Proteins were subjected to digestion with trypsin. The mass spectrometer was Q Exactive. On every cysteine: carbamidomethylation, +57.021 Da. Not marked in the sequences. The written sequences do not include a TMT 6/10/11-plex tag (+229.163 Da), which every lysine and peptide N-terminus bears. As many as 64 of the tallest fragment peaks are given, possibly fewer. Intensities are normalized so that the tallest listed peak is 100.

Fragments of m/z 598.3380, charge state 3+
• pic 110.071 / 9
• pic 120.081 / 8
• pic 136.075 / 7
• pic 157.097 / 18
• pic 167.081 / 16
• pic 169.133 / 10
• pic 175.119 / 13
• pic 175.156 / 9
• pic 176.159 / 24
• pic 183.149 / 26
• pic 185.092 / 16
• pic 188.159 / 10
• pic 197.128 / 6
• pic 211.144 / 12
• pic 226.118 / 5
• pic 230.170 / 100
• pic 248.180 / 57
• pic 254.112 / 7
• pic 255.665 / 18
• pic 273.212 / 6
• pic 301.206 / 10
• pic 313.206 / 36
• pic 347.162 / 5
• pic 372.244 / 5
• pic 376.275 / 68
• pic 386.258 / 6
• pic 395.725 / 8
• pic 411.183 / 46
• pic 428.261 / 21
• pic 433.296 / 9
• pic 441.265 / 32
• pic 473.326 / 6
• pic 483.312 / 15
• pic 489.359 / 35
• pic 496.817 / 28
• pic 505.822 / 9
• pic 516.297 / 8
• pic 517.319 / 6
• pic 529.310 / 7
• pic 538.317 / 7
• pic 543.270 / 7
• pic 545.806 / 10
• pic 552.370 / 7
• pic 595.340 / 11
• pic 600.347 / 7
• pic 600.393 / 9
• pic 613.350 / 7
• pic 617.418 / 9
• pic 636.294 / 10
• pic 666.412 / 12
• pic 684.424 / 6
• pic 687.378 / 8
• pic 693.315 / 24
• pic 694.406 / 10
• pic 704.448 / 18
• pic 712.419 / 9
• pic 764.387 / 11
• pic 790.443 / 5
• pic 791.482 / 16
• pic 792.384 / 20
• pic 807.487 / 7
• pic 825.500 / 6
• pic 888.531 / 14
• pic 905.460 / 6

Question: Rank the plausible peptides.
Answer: T(+79.97)PQGVLPSSQLK
How sure: firm, 99%

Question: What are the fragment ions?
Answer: 376.275 y1 | 489.359 y2 | 617.418 y3 | 704.448 y4 | 791.482 y5 | 888.531 y6 | 411.183 b1 | 636.294 b3 | 693.315 b4 | 792.384 b5 | 905.460 b6 | 600.393 y3-NH3 | 538.317 b3-H3PO4 | 595.340 b4-H3PO4 | 694.406 b5-H3PO4 | 807.487 b6-H3PO4 | 764.387 a5 | 230.170 intact tag

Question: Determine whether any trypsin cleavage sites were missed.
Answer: It has none.

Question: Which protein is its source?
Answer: Cyclin-dependent kinase 13 (CDK13, Q14004), residues 1058 to 1069.

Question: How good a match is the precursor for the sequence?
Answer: Theory gives m/z 598.3373; the error is then +1.1 ppm.